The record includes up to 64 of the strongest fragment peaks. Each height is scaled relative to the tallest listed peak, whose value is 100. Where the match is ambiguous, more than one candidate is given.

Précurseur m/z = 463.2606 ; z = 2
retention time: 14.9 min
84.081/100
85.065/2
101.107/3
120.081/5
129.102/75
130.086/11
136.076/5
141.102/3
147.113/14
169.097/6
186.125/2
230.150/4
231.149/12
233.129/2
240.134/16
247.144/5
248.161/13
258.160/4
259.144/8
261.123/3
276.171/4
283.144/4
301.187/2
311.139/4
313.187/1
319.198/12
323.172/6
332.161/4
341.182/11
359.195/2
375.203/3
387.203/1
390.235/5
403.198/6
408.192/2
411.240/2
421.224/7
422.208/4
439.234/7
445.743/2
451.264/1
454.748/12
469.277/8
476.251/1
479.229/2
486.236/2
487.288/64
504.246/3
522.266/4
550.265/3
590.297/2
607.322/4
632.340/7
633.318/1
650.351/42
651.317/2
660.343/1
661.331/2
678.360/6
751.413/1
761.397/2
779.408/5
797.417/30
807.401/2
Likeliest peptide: KFYPAATK (prob. 99%)
PTMs: none
Monoisotopic mass: 924.5069 Da
Mass error: -0.3 ppm
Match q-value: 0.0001
Protein's organism: Pisum sativum
Precursor neutral mass: 924.507 Da
Residues whose order the peaks leave open: none
Annotated peaks:
imm. K-NH3: 84.081
a1: 101.107
imm. F: 120.081
y1-H2O: 129.102
y1-NH3: 130.086
imm. Y: 136.076
PA-CO internal: 141.102
y1: 147.113
PA internal: 169.097
y2-H2O: 230.150
YP-CO internal: 233.129
PAA internal: 240.134
y2: 248.161
b2-H2O: 258.160
b2-NH3: 259.144
YP internal: 261.123
b2: 276.171
FY-CO internal: 283.144
y3-H2O: 301.187
FY internal: 311.139
y3: 319.198
YPA internal: 332.161
PAAT internal: 341.182
y4: 390.235
YPAA internal: 403.198
FYP internal: 408.192
a3: 411.240
b3-H2O: 421.224
b3-NH3: 422.208
b3: 439.234
precursor-NH3++: 454.748
y5-H2O: 469.277
FYPA internal: 479.229
y5: 487.288
b5-NH3: 590.297
b5: 607.322
y6-H2O: 632.340
y6-NH3: 633.318
y6: 650.351
b6-NH3: 661.331
b6: 678.360
a7: 751.413
b7-H2O: 761.397
b7: 779.408
y7: 797.417

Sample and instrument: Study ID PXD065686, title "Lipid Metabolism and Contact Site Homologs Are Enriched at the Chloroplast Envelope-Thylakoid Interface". Sampled organism(s): Lathyrus oleraceus. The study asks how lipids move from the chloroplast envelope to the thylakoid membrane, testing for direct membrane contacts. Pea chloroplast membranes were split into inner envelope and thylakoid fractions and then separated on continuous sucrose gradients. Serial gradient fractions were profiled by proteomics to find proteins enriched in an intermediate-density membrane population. Conditions of this sample: material: chloroplast membrane fraction; extract: sucrose gradient membrane fraction, in-gel tryptic digest. The protein sample was treated with trypsin for digestion. The instrument used was Orbitrap Eclipse.